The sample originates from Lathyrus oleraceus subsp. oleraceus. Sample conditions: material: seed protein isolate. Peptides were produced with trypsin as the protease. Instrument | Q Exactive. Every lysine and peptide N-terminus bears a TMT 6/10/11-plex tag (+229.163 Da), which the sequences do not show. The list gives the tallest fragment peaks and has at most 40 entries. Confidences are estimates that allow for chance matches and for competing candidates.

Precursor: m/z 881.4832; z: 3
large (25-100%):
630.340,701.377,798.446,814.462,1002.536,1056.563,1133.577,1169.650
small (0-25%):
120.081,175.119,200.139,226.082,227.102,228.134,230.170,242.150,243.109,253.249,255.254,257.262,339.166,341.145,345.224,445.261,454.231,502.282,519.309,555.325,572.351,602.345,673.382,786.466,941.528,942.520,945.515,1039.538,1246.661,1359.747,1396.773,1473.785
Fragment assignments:
- 120.081: immonium F
- 175.119: y1
- 200.139: NL-CO internal
- 227.102: PE internal
- 228.134: NL internal
- 230.170: whole tag
- 242.150: LQ internal
- 243.109: QN internal
- 341.145: PEN internal
- 345.224: y3
- 445.261: b3
- 454.231: PENL internal
- 502.282: b4
- 555.325: y5-NH3
- 572.351: y5
- 602.345: a5
- 630.340: b5
- 673.382: a6
- 701.377: b6
- 786.466: a7
- 798.446: y7
- 814.462: b7
- 942.520: b8
- 945.515: y8
- 1002.536: y9
- 1039.538: b9-NH3
- 1056.563: b9
- 1133.577: y10
- 1169.650: b10
- 1246.661: y11
- 1359.747: y12
- 1396.773: b12
- 1473.785: y13
Top candidate: GASGQALQNLNLIMGFPENLGLR
Confidence: 99%
Theoretical neutral mass: 2641.4213 Da
Intensity explained: 93%
Bond coverage: 17 of 22
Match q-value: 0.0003
Protein's organism: Pisum sativum
Observed mass: 2641.428 Da
Residues the ladder does not order: G1-S3, P17-E18, N19-L20, G21-L22